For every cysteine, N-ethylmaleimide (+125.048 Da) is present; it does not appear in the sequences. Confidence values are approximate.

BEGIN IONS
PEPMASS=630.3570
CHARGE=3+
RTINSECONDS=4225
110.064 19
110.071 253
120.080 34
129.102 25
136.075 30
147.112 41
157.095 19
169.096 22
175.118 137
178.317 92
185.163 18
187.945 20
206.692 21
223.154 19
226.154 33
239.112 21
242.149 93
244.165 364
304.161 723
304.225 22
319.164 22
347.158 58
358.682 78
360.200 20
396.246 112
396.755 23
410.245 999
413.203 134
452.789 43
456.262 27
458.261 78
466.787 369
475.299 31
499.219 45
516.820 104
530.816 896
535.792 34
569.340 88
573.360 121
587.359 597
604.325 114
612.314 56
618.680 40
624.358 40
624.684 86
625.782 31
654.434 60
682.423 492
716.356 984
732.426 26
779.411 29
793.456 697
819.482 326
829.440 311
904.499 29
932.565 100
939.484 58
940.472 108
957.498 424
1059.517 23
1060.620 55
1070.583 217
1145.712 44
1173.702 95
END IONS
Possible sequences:
1) AREVLIHIQLPSLDER	0.99
Elemental formula: C83H141N25O25
Calculated mass: 1888.0530 Da
Precursor error: -2.0 ppm
Bonds covered: 8 of 15
Residues the ladder does not order: A1-L5, P11-D14
Peak labels: 410.245 b7²⁺ | 716.356 y6 | 530.816 b9²⁺ | 304.161 y2 | 793.456 b14²⁺ | 587.359 b10²⁺ | 682.423 b6 | 957.498 y8 | 466.787 b8²⁺ | 819.482 b7 | 829.440 y7 | 110.071 Imm-H | 1070.583 y9 | 175.118 y1 | 413.203 internal PSLD | 604.325 y10²⁺ | 940.472 y8-NH3 | 932.565 b8 | 1173.702 b10 | 242.149 internal IQ | 569.340 b5 | 624.684 parent-NH3³⁺ | 358.682 y6²⁺ | 939.484 y8-H2O | 1060.620 b9 | 1145.712 a10 | 624.358 parent-H2O³⁺ | 535.792 y9²⁺

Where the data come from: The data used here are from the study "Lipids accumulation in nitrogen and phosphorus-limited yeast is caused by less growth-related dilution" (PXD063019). Species in the dataset: Yarrowia lipolytica and Rhodotorula toruloides. Cryomilled cells lysed in SDS, reduced, NEM-alkylated, methanol-chloroform precipitated, UPS2 spiked, LysC/trypsin digested, medium-pH reverse-phase fractionated into 24 fractions; label-free DDA on nLC-1200 with Orbitrap Fusion Lumos, 90-min gradient. Recorded for this sample: strain: IFO0880; material: cells; method: label-free data-dependent acquisition, Orbitrap Fusion Lumos. Proteins were proteolysed with trypsin. Fragmentation = HCD.